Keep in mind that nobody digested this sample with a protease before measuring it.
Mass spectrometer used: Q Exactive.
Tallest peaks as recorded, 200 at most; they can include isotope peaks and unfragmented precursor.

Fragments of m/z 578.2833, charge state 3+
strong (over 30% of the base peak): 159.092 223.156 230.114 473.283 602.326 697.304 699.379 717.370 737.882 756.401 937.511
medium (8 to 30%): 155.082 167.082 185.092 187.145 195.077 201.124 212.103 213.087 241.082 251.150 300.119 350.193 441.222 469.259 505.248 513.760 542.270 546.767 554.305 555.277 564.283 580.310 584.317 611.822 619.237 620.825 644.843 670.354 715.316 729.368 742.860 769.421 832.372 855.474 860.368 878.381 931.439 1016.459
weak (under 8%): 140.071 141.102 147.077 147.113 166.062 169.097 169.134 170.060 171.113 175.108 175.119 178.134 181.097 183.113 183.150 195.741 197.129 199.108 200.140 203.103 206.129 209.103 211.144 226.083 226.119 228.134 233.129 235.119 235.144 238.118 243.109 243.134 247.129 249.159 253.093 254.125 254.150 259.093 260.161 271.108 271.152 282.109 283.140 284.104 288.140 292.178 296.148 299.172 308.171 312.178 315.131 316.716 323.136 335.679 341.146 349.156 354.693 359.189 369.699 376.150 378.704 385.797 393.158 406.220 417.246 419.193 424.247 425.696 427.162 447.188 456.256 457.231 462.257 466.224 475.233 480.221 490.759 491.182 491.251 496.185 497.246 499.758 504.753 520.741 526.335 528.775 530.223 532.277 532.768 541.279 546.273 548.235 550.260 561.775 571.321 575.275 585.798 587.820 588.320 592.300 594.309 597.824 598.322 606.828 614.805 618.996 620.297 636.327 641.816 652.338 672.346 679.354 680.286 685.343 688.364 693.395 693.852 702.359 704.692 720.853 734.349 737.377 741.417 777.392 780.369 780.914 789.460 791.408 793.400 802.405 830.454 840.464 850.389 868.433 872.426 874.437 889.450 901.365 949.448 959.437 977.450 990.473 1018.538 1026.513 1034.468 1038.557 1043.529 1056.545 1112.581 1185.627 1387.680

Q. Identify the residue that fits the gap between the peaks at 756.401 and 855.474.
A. For a gap of 99.073, the match is valine (V), with residue mass 99.068.

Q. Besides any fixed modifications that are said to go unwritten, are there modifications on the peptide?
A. None to report.

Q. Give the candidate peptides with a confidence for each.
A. EEWNRYVGPEGRLQ
Confidence in the match: 0.99

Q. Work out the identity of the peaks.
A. 147.077 = y1, 155.082 = internal GP, 159.092 = immonium W, 241.082 = b2-H2O, 243.134 = y2-NH3, 254.150 = internal VGP, 259.093 = b2, 260.161 = y2, 271.152 = internal NR, 341.146 = internal GPEG, 349.156 = b5-H2O^2, 350.193 = y6^2, 369.699 = y7-H2O^2, 378.704 = y7^2, 427.162 = b3-H2O, 456.256 = y4-NH3, 457.231 = internal WNR, 473.283 = y4, 480.221 = b7-H2O^2, 584.317 = y5-H2O, 587.820 = y10^2, 602.326 = y5, 620.297 = internal WNRY, 636.327 = y11-NH3^2, 644.843 = y11^2, 697.304 = b5-H2O, 699.379 = y6, 715.316 = b5, 729.368 = y12-NH3^2, 737.882 = y12^2, 756.401 = y7, 793.400 = y13-H2O^2, 802.405 = y13^2, 850.389 = a6, 855.474 = y8, 860.368 = b6-H2O, 878.381 = b6, 949.448 = a7, 959.437 = b7-H2O, 977.450 = b7, 1016.459 = b8-H2O, 1018.538 = y9, 1034.468 = b8

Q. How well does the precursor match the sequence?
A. Taking 578.2849 as the calculated m/z, the error equals -2.8 ppm.

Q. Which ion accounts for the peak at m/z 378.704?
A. At m/z 378.704: y7^2, corresponding to the last 7 residues (GPEGRLQ), charge 2+.

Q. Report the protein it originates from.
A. TBC1 domain family member 17 (Tbc1d17, Q8BYH7, Mus musculus), residues 284 to 297.

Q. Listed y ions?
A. y1, y2, y4, y5, y6, y7, y8, y9, y10, y11, y12 and y13.